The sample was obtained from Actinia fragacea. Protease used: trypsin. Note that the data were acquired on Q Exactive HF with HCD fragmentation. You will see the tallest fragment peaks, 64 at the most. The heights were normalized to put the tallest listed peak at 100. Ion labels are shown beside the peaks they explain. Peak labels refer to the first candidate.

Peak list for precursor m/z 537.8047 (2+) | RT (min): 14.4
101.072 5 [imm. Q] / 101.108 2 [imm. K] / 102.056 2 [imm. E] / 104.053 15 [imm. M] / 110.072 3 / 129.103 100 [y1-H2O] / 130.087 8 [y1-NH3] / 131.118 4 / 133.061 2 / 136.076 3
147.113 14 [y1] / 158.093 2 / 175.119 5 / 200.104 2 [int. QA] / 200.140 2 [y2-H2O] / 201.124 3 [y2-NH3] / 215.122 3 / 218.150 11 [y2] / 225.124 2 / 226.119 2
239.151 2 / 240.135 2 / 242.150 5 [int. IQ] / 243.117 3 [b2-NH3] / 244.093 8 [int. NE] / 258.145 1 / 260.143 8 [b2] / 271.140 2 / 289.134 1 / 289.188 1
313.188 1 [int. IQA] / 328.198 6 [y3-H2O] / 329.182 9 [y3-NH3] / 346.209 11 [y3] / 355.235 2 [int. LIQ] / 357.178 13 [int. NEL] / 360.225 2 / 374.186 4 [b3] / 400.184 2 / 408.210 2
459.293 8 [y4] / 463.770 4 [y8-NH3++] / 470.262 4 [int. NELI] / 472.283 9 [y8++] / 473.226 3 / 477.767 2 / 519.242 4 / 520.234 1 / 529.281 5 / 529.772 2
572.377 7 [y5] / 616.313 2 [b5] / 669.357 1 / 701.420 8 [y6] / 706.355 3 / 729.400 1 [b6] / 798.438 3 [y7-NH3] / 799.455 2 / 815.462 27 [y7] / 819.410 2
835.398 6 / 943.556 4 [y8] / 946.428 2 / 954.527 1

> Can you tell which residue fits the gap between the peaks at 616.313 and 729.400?
With a residue mass of 113.084, leucine or isoleucine (L/I) matches the gap of 113.087.

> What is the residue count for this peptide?
Residue count: 9.

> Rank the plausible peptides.
MKNELIQAK (0.99)

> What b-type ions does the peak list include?
b2, b3, b5 and b6.

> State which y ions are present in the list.
y1, y2, y3, y4, y5, y6, y7 and y8.

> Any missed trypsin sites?
Yes; the enzyme missed 1, after K2.

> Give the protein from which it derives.
GRIP and coiled-coil domain-containing protein 2-like (LOC116301995, A0A6P8IJG5, Actinia tenebrosa), residues 960 to 968.